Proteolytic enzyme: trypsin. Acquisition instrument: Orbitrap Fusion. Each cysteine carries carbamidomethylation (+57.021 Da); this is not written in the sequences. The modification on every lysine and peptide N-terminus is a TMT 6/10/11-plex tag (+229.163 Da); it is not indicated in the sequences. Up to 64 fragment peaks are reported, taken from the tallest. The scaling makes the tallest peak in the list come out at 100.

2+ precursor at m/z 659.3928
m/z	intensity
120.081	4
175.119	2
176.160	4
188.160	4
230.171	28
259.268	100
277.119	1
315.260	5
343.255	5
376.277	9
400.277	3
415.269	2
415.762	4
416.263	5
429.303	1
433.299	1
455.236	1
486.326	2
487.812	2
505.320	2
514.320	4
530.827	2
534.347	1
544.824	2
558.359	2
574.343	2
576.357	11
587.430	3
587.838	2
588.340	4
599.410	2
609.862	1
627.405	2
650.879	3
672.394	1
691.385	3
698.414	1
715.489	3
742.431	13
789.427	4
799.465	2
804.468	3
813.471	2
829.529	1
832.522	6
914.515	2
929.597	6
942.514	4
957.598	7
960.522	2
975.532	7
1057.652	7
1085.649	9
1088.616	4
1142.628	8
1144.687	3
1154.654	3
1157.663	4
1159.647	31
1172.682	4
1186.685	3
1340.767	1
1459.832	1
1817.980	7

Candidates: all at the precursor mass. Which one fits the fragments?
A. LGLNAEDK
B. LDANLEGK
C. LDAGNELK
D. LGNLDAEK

D; LGNLDAEK. Matched b and y ions stand at 7 for A, 5 for B, 4 for C and 13 for D.

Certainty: near certain, 99%
Fragment ions: intact tag at 230.171, a1 at 315.260, b1 at 343.255, y1 at 376.277, b2 at 400.277, a3 at 486.326, y2 at 505.320, b3 at 514.320, y3 at 576.357, a4 at 599.410, b4 at 627.405, precursor-NH3^2 at 650.879, y4 at 691.385, b5 at 742.431, y5 at 804.468, b6 at 813.471, a7 at 914.515, b7 at 942.514, y7 at 975.532